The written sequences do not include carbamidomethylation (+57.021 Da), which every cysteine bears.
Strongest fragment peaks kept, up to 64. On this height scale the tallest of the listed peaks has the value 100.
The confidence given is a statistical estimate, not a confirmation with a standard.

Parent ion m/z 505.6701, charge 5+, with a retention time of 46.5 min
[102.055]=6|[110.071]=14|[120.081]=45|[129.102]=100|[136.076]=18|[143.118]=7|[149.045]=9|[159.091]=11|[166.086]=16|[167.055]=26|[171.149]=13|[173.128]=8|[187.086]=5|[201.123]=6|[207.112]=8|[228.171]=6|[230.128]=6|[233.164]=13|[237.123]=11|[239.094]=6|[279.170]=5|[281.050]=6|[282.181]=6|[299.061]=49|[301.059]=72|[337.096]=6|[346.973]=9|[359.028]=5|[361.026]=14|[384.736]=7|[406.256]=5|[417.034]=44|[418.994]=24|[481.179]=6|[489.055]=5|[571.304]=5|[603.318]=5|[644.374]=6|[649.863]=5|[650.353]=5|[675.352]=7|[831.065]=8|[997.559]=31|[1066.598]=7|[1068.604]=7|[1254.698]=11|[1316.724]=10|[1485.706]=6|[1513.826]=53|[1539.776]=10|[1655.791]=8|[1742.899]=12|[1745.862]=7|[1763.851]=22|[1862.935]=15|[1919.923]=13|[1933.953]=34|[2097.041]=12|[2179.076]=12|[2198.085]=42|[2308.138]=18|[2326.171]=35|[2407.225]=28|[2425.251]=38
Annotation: imm. E (102.055), imm. H (110.071), imm. F (120.081), imm. Y (136.076), y1 (166.086), a2 (171.149), y2 (279.170), b6-H2O (644.374), y8 (1066.598), y12 (1539.776), y14-H2O (1745.862), y14 (1763.851), y15 (1862.935), y16 (1933.953), y17 (2097.041), y18 (2198.085), y19-H2O (2308.138), y19 (2326.171), y20-H2O (2407.225), y20 (2425.251)
What it could be: {"VVKTYAVSHTQEDLNREFKIF": 0.99}
Elemental formula: C115H178N30O34
Calculated monoisotopic mass: 2523.3122 Da
Precursor mass error: +0.8 ppm
Bond coverage: 11 of 20
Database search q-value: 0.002
Source protein: UDP-glucuronosyltransferase 1A7 (Ugt1a7, Q6ZQM8)
Residues: 73-93
Species: Mus musculus
Measured neutral mass: 2523.314 Da
Order taken from the database: S8-H9, T10-D13, L14-K19

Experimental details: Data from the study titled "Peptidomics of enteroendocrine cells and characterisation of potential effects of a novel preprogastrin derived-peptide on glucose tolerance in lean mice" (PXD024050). Sampled organism(s): Mus musculus. Sample preparation did not include digestion with a protease. Measurements were performed with Q Exactive as the instrument.